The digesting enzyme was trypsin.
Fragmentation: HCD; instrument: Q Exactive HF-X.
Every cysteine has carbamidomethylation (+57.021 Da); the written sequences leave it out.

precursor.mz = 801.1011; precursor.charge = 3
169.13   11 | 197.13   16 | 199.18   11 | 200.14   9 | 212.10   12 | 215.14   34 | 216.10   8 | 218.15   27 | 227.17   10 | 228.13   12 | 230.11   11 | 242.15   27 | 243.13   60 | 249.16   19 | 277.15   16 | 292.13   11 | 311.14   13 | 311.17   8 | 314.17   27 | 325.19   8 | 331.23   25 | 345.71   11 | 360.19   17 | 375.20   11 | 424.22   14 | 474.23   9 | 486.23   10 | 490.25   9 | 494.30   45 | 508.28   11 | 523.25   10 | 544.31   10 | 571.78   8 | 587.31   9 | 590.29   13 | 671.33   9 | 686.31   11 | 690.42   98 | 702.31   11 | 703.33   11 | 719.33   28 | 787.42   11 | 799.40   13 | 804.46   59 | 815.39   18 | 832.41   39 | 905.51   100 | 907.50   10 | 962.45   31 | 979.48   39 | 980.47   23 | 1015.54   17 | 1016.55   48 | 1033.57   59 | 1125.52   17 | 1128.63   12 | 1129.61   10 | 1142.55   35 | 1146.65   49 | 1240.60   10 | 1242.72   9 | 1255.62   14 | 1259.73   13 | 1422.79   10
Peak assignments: y2 +AK (218.15), y3 +L (331.23), y4 +Y (494.30), y6 +PV (690.42), y6(2+) (345.71), y7 +N (804.46), y8 +T (905.51), y9 +Q (1033.57), y10 +L (1146.65), y11 +L (1259.73), y12 +Y (1422.79), b2 +LE (243.13), b3 +A (314.17), b6 +YQN (719.33), b7 +L (832.41), b8 +F (979.48), b9 +Y (1142.55), b10 +L (1255.62), y2-H2O (200.14), y7-NH3 (787.42), y9-H2O (1015.54), y9-NH3 (1016.55), y9-H2O(2+) (508.28), y10-H2O (1128.63), y10-NH3 (1129.61), y11-NH3 (1242.72), b6-NH3 (702.31), b7-NH3 (815.39), b8-NH3 (962.45), b9-NH3 (1125.52), a2 (215.14), internal PV-CO (169.13), internal PV (197.13), internal LL-CO (199.18), internal NP (212.10), internal TN (216.10), internal LL (227.17), internal NL (228.13), internal QT (230.11), internal LQ (242.15), internal YL-CO (249.16), internal YL (277.15), internal YQ (292.13), internal FY (311.14), internal PVY (360.19), internal NLF (375.20), internal LFY (424.22), internal NPVY (474.23), internal PVYLA (544.31)
First choice: LEAYQNLFYLLQTNPVYLAK (confident, 99%)
Modified residues: none
Matched intensity: 88%
Cleavages seen: 14 of 19
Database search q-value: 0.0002
Precursor neutral mass: 2400.281 Da